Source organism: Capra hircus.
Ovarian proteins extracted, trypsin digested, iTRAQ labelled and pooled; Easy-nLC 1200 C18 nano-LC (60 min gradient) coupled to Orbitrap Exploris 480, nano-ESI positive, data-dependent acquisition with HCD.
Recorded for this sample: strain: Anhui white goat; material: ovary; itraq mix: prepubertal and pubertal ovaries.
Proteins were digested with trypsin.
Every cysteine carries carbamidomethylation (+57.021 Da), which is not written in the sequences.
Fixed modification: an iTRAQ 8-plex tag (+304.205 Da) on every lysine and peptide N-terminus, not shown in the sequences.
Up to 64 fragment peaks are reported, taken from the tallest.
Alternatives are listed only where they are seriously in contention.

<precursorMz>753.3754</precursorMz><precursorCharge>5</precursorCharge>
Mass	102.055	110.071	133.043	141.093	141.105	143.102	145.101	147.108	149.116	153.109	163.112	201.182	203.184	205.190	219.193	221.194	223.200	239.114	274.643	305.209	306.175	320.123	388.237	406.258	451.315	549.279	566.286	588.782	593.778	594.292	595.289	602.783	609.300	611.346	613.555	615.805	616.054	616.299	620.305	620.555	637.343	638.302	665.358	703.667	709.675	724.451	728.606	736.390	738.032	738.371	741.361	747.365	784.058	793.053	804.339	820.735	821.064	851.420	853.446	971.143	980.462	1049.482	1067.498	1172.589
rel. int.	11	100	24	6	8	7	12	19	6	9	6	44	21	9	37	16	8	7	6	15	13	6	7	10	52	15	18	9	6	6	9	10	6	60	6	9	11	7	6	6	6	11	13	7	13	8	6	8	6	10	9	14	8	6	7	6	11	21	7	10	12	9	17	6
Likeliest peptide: TCVADESHAGCDKSLHTLFGDELCK (firm)
Modifications: only the fixed ones | Elemental formula: C138[13C]21H256N43[15N]3O52S3 | Monoisotopic mass: 3761.8579 Da | Mass error: -4.6 ppm | Share of listed intensity explained: 55% | Cleavages seen: 16 of 24 | Neutral mass: 3761.841 Da | Order not fixed by the main ion series: G10-D12, K13-S14, T17-L18, F19-L23
Peak assignments: immonium E 102.055 | immonium H 110.071 | immonium C(cam) 133.043 | internal HT 239.114 | cleaved tag 305.209 | y2^2+ 306.175 | internal FGD 320.123 | b1 406.258 | y1 451.315 | b2 566.286 | b8-18^2+ 593.778 | b8^2+ 602.783 | y2 611.346 | b9^2+ 638.302 | b3 665.358 | b14^3+ 709.675 | b4 736.390 | b15^3+ 747.365 | b16^3+ 793.053 | b12^2+ 804.339 | b5 851.420 | y12-18^2+ 853.446 | b6 980.462 | b7-18 1049.482 | b7 1067.498 | y7 1172.589